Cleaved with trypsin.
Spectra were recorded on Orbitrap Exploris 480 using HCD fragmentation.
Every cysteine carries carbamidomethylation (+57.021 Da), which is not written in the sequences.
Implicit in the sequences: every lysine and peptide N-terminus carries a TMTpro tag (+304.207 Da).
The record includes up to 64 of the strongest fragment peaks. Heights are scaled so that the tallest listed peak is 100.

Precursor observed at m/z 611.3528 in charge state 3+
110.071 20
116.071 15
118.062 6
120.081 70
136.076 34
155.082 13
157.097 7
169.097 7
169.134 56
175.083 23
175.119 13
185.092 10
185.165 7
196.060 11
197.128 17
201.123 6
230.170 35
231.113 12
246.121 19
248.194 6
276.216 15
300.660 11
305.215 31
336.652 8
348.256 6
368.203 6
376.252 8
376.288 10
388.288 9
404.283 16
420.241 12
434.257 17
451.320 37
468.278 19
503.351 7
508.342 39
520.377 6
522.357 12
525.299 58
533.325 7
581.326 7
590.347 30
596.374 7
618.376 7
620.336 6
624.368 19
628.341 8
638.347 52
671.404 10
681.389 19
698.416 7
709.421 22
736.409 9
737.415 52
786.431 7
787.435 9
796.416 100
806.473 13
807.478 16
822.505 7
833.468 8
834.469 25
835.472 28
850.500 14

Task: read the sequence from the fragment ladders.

For the precursor at m/z 611.3528 in charge state 3+, the neutral mass is 1831.037 Da.

y series, C-terminal end first, starting from the mass of water plus a proton (19.018):
y1 451.320: +432.302 = K(+304.21)
y2 508.342: +57.022 = G
y3 671.404: +163.062 = Y
y4 786.431: +115.027 = D
Remainder from the last y ion to MH+: 1045.61 = unidentified residues

b-ion series, N-terminus onward, starting at 1.007 (a proton):
b1 434.257: +433.250 = E with the terminal +304.21
b2 581.326: +147.069 = F
b3 638.347: +57.021 = G
b5 834.469: +196.122 = a gap that could be P + V

Between the cleavages of b 834.469 and y 786.431, by the precursor mass: 212.15 = a gap that could be L/I + V

Reading, N- to C-terminus: EFG<196.122><212.15>DYGK (unresolved stretches are given as masses).

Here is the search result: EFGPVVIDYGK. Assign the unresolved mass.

Gap 196.122 -> PV (196.121)
Gap 212.15 -> VI (212.152)
Calculated mass 1831.038 Da; observed 1831.037 Da.

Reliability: 0.99
Identified fragments:
120.081	immonium F
136.076	immonium Y
305.215	tag ion
434.257	b1
451.320	y1
508.342	y2
581.326	b2
620.336	b3-H2O
638.347	b3
671.404	y3
786.431	y4
806.473	a5
834.469	b5